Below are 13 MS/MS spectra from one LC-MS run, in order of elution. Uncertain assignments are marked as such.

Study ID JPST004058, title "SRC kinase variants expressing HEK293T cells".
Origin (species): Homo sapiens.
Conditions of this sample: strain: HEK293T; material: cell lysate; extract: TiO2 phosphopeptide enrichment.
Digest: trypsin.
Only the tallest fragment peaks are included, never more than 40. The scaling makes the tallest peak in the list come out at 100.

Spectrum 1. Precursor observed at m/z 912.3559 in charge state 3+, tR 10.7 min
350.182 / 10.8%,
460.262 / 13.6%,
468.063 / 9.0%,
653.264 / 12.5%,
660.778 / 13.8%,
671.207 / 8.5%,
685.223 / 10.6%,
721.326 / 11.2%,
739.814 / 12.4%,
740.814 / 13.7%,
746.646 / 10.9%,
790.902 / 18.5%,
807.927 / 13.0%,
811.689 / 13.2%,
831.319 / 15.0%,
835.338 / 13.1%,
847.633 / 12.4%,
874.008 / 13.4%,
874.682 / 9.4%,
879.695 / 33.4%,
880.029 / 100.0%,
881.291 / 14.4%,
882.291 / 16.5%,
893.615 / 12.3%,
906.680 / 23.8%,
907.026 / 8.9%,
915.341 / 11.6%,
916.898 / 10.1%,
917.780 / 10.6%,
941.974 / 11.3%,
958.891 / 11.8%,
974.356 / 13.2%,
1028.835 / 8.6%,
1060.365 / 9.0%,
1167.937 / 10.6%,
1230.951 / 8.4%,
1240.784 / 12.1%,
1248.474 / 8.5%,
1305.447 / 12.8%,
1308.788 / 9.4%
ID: DTDS(+79.97)DREAGTETGGENNDKEEEEK
Probability correct: 35%
Not ruled out: DT(+79.97)DSDREAGTETGGENNDKEEEEK (confidence 15%); DTDSDREAGT(+79.97)ETGGENNDKEEEEK (confidence 5%)
Same sequence; the site is what is uncertain.
Annotation, assuming the first: y11 2+ (660.778) | y13 2+ (739.814) | y23 3+ (874.008) | p-H3PO4 3+ (879.695) | p-H3PO4 3+ 13C (880.029) | p-NH3 3+ (906.680) | b17 2+ (915.341)

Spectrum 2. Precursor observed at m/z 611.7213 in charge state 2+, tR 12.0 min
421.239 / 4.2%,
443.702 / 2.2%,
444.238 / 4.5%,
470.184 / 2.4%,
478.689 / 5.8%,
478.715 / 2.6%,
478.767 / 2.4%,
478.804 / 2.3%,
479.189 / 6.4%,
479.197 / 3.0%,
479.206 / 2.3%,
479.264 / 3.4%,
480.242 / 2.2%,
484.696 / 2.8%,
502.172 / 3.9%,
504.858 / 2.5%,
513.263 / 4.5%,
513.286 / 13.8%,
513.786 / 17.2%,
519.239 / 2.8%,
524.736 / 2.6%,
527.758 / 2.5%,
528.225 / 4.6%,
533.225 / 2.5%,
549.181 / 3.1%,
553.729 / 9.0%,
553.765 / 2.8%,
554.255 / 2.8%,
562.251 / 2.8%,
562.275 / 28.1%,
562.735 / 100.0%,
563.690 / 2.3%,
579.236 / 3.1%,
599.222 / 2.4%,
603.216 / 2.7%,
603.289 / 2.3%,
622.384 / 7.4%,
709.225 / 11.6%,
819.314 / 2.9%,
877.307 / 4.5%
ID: S(+79.97)VHY(+79.97)C(+57.02)PATK
Probability correct: 99%
Taxon: Homo sapiens
Annotation: y7-NH3 2+ (470.184) | y7 2+ (478.689) | y8 2+ (528.225) | b4-H3PO4 (549.181) | p-H3PO4 2+ (562.735) | p-NH3 2+ (603.216) | b5-H3PO4 (709.225) | y6 (819.314) | b7-H3PO4 (877.307)

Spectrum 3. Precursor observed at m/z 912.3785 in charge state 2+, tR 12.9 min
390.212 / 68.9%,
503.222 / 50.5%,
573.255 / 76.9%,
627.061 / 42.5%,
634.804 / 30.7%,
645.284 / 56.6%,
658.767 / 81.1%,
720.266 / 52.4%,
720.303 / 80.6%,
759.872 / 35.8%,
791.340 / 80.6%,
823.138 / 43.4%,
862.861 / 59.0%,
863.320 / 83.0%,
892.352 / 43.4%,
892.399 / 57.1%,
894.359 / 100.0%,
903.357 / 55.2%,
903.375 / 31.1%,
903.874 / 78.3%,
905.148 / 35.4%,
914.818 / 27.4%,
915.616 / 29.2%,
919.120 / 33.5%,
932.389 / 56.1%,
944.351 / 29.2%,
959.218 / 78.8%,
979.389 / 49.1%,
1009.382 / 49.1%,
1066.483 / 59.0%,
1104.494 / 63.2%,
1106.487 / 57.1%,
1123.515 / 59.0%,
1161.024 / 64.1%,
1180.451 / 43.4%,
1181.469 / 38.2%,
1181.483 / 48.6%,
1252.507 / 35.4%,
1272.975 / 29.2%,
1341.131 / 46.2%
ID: SPETGTAGGSSTASY(+79.97)SAGR
Probability correct: 90%
Taxon: Homo sapiens
Annotation: y4 (390.212) | b6 (573.255) | y6 (720.266) | y8 (892.352) | p-H2O 2+ (903.375) | p-NH3 2+ (903.874) | b11 (932.389) | y9 (979.389) | b13 (1104.494) | y12 (1180.451)

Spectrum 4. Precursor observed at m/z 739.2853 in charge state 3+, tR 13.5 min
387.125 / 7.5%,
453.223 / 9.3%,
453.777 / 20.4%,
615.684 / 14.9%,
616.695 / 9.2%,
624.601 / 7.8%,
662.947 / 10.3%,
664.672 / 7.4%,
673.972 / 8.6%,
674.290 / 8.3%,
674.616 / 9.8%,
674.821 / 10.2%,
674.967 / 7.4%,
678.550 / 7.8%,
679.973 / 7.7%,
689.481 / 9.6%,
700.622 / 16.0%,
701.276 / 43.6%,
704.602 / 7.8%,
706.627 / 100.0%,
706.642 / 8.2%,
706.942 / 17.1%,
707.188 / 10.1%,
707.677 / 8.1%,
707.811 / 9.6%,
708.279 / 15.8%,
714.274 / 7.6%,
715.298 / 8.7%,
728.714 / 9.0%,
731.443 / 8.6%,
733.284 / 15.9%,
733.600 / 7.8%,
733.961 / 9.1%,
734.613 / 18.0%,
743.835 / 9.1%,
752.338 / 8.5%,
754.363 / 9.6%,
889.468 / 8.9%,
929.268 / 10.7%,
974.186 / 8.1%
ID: DNS(+79.97)NSDS(+79.97)EGEDRRPAGPPR
Probability correct: 30%
Not ruled out: DNSNS(+79.97)DS(+79.97)EGEDRRPAGPPR (confidence 25%)
Same sequence; the site is what is uncertain.
Annotation, assuming the first: y8 2+ (453.777) | p-H3PO4 3+ (706.627) | p-H2O 3+ (733.284) | p-NH3 3+ (733.600) | y13-NH3 2+ (743.835) | y13 2+ (752.338)

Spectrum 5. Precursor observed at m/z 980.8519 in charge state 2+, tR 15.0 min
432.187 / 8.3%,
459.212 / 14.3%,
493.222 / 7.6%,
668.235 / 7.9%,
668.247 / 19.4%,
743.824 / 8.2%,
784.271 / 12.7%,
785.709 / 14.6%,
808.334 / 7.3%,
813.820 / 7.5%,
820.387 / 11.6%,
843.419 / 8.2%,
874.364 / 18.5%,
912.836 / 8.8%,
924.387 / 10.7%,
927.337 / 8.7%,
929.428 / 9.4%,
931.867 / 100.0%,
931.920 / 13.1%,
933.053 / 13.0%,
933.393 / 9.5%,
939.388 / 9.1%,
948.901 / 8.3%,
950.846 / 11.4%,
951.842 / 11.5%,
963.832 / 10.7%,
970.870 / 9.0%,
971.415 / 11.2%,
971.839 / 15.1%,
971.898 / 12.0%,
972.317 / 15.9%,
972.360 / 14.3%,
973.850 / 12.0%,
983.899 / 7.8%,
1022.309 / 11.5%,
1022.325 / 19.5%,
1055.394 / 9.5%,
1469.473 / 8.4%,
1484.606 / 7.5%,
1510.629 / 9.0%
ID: GYDRGY(+79.97)DDRDYY(+79.97)SR
Probability correct: 30%
Not ruled out: GYDRGY(+79.97)DDRDY(+79.97)YSR (confidence 25%)
Same sequence; the site is what is uncertain.
Annotation, assuming the first: y4 (668.247) | p-H3PO4 2+ (931.867) | y6 (939.388) | p-H2O 2+ (971.839) | p-NH3 2+ (972.317) | b8 (1022.325) | y10 (1469.473)

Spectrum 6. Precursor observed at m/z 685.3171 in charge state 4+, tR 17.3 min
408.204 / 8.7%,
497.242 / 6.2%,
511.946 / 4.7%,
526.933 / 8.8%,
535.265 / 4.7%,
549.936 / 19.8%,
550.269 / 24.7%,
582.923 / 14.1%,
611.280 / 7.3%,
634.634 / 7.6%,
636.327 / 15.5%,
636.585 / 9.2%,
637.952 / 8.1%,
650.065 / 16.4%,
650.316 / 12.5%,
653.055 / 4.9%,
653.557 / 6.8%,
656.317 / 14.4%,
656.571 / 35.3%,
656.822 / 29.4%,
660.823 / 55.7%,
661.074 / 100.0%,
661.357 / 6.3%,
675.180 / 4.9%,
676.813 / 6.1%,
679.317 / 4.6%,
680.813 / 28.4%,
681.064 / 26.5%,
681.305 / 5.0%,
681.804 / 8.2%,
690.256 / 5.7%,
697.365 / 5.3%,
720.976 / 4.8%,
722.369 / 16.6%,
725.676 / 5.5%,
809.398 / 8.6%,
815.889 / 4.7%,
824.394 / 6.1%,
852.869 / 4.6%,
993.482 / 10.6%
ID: ERPVQSLKTS(+79.97)RDTS(+79.97)PSSGSAVSSSK
Probability correct: 35%
Not ruled out: ERPVQSLKT(+79.97)SRDTS(+79.97)PSSGSAVSSSK (confidence 15%); ERPVQSLKTSRDT(+79.97)S(+79.97)PSSGSAVSSSK (confidence 10%); ERPVQS(+79.97)LKTSRDTS(+79.97)PSSGSAVSSSK (confidence 10%)
Same sequence; the site is what is uncertain.
Annotation, assuming the first: y4 (408.204) | y11 2+ (497.242) | b13 3+ (526.933) | y24 4+ (653.055) | p-H3PO4 4+ (660.823) | p-H3PO4 4+ 13C (661.074) | p-H2O 4+ (680.813) | p-NH3 4+ (681.064) | y19 3+ (681.305) | b6 (697.365) | b19 3+ (720.976) | y8 (722.369) | y9 (809.398) | b14-H3PO4 2+ (824.394) | y11 (993.482)

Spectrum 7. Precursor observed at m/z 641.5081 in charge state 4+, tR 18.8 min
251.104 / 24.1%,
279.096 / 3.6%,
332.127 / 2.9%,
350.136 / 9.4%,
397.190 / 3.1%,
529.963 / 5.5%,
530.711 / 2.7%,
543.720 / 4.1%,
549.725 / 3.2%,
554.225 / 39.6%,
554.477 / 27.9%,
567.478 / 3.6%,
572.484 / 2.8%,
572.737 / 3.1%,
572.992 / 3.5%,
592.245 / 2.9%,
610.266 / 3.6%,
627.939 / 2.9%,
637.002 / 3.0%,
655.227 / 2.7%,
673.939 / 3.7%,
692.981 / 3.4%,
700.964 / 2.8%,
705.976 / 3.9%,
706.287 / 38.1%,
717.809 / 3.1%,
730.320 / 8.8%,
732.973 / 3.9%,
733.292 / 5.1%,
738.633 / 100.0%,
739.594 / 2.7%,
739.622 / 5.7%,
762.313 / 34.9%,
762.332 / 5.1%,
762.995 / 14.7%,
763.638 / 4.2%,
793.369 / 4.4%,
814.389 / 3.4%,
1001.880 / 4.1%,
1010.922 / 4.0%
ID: DYAPPPRDY(+79.97)TY(+79.97)RDYGHSSSR
Probability correct: 35%
Not ruled out: DYAPPPRDY(+79.97)TYRDY(+79.97)GHSSSR (confidence 20%); DYAPPPRDYTY(+79.97)RDY(+79.97)GHSSSR (confidence 10%)
Same sequence; the site is what is uncertain.
Annotation, assuming the first: a2 (251.104) | b2 (279.096) | b3-H2O (332.127) | b3 (350.136) | y7 2+ (397.190) | y17 4+ (554.225) | y17 4+ 13C (554.477) | p-H2O 4+ (637.002) | y15 3+ (673.939) | y16 3+ (706.287) | y17 3+ (738.633) | y18 3+ (762.313) | y7 (793.369) | y15-NH3 2+ (1001.880)

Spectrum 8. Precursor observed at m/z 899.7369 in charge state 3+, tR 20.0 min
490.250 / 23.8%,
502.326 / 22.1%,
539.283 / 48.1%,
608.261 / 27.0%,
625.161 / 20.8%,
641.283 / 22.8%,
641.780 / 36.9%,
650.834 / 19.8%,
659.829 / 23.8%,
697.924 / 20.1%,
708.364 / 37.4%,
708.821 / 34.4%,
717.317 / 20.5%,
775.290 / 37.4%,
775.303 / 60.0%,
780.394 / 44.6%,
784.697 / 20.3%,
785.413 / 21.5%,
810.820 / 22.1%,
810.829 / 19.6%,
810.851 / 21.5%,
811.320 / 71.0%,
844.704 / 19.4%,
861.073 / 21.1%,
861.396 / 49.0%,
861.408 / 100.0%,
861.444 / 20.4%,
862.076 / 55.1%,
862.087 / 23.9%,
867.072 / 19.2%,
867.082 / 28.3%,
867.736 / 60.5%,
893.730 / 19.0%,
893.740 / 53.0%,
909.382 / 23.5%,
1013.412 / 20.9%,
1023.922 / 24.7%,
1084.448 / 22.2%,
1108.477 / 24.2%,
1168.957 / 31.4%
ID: FAPS(+79.97)PATAQLAGHSMDYSQEMHLK
Probability correct: 25%
Not ruled out: FAPSPATAQLAGHS(+79.97)MDYSQEMHLK (confidence 15%); FAPSPATAQLAGHSMDYS(+79.97)QEMHLK (confidence 10%); FAPSPATAQLAGHSMDY(+79.97)SQEMHLK (confidence 5%)
Same sequence; the site is what is uncertain.
Annotation, assuming the first: y10 2+ (641.283) | b14-H3PO4 2+ (659.829) | b14 2+ (708.821) | p-H3PO4 3+ (867.072) | p-H2O 3+ (893.730)

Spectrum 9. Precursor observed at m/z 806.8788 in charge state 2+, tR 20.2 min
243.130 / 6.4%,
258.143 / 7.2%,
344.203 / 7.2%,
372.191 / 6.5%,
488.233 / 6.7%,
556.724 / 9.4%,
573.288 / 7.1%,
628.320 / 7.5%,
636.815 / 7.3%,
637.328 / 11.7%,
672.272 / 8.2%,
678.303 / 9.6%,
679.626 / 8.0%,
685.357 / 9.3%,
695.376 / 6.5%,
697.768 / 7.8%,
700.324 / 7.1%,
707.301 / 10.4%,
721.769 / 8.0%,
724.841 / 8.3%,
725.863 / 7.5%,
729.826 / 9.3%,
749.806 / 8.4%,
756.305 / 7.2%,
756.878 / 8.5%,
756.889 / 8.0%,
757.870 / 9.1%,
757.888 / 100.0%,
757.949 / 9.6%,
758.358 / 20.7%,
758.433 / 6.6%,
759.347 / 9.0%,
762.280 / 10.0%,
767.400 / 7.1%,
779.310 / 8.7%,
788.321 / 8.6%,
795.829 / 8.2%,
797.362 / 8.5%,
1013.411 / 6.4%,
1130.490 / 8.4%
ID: LEQIQSKDS(+79.97)LDEK
Probability correct: 45%
Not ruled out: LEQIQS(+79.97)KDSLDEK (confidence 15%)
Same sequence; the site is what is uncertain.
Annotation, assuming the first: b2 (243.130) | y2-H2O (258.143) | y9-NH3 2+ (556.724) | y5-H3PO4 (573.288) | y11-H3PO4 2+ (636.815) | p-H3PO4 2+ (757.888)

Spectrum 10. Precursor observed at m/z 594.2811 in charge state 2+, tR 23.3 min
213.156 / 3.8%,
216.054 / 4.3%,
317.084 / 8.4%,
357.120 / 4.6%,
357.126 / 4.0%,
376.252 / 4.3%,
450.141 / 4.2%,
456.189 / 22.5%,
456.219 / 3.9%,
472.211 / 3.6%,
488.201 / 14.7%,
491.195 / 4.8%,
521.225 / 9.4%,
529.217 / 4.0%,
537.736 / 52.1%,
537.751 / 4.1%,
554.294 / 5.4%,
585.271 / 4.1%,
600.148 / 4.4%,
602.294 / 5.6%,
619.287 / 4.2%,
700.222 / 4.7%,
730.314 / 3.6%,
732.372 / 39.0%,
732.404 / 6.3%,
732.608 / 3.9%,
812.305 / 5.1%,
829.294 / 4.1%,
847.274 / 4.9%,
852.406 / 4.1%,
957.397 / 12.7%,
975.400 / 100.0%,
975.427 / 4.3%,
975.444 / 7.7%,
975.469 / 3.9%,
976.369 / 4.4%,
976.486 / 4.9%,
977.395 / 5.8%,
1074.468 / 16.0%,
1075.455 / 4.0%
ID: IVY(+79.97)LY(+79.97)TKK
Probability correct: 99%
Taxon: Homo sapiens
Annotation: b2 (213.156) | Y(+79.97)L internal (357.120) | y3 (376.252) | b3 (456.189) | y6 2+ (488.201) | b7 2+ (521.225) | y7-NH3 2+ (529.217) | y7 2+ (537.736) | p-H2O 2+ (585.271) | Y(+79.97)LY(+79.97) internal (600.148) | y4 (619.287) | y5 (732.372) | b5 (812.305) | y6-H2O (957.397) | y6 (975.400) | y7 (1074.468)

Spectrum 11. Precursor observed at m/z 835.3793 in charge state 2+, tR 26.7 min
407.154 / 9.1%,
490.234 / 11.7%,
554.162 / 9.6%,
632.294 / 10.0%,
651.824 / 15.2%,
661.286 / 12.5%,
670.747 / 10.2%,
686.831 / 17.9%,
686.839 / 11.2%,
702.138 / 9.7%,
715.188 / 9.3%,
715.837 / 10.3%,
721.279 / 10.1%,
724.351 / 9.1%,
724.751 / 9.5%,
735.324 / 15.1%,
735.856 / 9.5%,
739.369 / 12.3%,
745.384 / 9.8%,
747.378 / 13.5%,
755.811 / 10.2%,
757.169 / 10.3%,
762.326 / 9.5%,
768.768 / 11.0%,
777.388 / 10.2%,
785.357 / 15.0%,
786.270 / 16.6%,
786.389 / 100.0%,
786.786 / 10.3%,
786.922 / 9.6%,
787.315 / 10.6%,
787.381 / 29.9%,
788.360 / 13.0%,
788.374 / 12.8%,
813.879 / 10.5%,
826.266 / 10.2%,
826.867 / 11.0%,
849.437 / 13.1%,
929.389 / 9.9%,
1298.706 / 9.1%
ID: TVS(+79.97)PDEITTRPMDK
Probability correct: 95%
Taxon: Homo sapiens
Annotation: y4 (490.234) | y11 2+ (651.824) | b7-H3PO4 (724.351) | y12 2+ (735.324) | y13-H3PO4 2+ (735.856) | y6 (747.378) | b13 2+ (762.326) | p-H3PO4 2+ (786.389) | p-NH3 2+ (826.867)

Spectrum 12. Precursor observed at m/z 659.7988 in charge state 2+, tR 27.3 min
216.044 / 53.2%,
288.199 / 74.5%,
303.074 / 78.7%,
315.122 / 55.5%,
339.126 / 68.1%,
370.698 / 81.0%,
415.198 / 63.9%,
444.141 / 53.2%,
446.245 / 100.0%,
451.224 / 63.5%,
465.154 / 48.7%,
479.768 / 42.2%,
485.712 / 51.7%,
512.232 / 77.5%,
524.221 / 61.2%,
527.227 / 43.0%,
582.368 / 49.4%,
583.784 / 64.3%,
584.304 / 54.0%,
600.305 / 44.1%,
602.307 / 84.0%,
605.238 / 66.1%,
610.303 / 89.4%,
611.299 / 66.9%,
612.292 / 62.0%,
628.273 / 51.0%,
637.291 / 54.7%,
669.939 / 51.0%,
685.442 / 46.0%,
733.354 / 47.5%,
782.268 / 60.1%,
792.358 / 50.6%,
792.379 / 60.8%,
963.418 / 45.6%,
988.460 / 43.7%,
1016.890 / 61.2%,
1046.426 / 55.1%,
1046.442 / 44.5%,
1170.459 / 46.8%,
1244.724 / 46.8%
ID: LAY(+79.97)VTC(+57.02)QDLR
Probability correct: 85%
Taxon: Homo sapiens
Annotation: imm Y(ph) (216.044) | y2 (288.199) | b4 (527.227) | b5 (628.273) | y6 (792.358)

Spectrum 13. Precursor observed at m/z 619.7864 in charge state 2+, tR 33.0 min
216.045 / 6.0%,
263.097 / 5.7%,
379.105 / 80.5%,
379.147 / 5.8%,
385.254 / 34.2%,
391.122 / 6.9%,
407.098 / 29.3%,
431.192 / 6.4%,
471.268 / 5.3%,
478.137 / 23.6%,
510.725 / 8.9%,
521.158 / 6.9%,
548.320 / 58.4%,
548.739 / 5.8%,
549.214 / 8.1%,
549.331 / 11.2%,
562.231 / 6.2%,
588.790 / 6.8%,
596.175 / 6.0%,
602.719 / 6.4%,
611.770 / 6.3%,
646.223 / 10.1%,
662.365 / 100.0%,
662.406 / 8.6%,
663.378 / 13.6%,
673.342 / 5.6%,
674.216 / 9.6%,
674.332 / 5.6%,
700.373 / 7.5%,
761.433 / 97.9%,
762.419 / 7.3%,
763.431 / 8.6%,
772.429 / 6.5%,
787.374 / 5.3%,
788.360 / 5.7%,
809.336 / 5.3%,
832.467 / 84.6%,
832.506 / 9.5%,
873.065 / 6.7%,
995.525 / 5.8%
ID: Y(+79.97)YAVNYPLR
Probability correct: 80%
Not ruled out: YY(+79.97)AVNYPLR (confidence 20%)
Same sequence; the site is what is uncertain.
Taxon: Homo sapiens
Annotation, assuming the first: a1 (216.045) | a2 (379.105) | y3 (385.254) | b2 (407.098) | b3 (478.137) | y4 (548.320) | y5 (662.365) | b5-NH3 (674.216) | y6 (761.433) | y7 (832.467) | y8 (995.525)